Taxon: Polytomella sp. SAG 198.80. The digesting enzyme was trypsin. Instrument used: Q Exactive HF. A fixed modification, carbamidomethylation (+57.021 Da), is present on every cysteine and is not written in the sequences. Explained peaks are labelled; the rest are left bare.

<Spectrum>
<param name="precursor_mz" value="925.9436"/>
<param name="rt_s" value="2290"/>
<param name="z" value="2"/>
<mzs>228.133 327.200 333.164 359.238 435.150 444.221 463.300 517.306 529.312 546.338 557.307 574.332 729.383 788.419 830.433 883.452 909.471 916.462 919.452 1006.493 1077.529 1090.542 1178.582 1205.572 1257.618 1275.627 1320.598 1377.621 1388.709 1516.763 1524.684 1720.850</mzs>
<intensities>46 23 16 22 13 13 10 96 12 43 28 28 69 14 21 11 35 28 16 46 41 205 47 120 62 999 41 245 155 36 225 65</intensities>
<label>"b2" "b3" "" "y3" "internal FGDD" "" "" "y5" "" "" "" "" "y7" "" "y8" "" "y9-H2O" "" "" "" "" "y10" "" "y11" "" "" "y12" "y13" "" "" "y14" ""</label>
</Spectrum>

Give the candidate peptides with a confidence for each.
LNVFGDDYPTPDGTAIR 99%